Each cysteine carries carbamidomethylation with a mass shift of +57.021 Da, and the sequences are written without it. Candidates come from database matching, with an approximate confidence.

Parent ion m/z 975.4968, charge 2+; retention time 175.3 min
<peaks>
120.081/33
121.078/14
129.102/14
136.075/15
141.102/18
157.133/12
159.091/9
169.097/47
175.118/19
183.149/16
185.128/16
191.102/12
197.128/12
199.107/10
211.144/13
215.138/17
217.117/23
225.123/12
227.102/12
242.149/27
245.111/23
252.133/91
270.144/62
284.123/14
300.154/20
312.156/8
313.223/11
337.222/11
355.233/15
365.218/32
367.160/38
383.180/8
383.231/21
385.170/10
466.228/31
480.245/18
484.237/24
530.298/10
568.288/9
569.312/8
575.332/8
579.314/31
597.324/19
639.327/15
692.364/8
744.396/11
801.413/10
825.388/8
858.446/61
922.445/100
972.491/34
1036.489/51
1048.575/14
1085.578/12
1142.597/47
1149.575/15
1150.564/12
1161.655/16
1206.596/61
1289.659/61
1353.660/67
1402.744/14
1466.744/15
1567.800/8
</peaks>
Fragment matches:
922.45	y8
252.13	int. PAT-18
1353.66	y12
270.14	int. PAT
858.45	y8-64
1206.60	y11
1289.66	y12-64
1036.49	y9
1142.60	y11-64
972.49	y9-64
120.08	F immonium
466.23	b5-18
579.31	b6-18
484.24	b5
383.23	int. PATI
597.32	b6
175.12	y1
639.33	y5
1149.58	y10
1466.74	y13
1402.74	y13-64
284.12	int. DPA
1085.58	y10-64
744.40	b7
801.41	b8
530.30	int. PATIF
385.17	int. DPAT
568.29	y4
312.16	b3
575.33	y5-64
825.39	y7
1567.80	y14
ID: VDPATIFGLNPGEAFM(ox)VR (99%)
Chemical formula: C88H136N22O26S
Share of listed intensity explained: 65%
Backbone bonds with an ion: 12 of 17
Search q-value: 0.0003

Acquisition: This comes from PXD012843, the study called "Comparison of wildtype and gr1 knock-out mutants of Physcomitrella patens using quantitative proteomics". The sample analysed here came from Physcomitrium patens. The protein sample was treated with trypsin for digestion. Acquisition details: instrument Q Exactive, fragmentation HCD.